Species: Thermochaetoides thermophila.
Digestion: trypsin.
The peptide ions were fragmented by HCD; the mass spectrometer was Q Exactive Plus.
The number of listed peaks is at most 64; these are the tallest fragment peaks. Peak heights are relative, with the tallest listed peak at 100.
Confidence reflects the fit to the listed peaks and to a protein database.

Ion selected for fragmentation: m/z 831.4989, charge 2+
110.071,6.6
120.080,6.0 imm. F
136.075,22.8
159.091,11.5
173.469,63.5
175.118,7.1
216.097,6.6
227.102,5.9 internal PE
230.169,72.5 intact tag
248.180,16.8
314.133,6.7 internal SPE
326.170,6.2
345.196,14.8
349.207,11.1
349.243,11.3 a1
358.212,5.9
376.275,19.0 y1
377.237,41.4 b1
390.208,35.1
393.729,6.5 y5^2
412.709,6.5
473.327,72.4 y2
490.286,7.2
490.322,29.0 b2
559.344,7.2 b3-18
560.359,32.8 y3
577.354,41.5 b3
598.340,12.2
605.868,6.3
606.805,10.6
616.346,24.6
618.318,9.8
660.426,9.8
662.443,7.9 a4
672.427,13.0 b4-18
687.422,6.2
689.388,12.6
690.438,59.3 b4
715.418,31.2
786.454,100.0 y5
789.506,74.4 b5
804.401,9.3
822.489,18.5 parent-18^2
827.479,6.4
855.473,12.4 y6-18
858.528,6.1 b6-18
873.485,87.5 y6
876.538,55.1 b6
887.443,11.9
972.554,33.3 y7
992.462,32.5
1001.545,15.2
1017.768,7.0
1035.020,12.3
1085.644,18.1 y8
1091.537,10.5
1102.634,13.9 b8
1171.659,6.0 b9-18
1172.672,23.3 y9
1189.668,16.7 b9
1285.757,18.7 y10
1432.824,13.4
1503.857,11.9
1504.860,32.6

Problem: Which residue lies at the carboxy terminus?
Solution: K (lysine).

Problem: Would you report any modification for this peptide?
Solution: Yes, this peptide has a TMT 6/10/11-plex tag on the N-terminus and a TMT 6/10/11-plex tag on K11.

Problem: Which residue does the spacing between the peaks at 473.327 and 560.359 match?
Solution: The separation is 87.032, consistent with serine (S) at residue mass 87.032.

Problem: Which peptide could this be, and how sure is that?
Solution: (tmt)-FLSLVSPESPK(tmt) (prob. 0.99)

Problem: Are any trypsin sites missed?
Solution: Zero missed sites.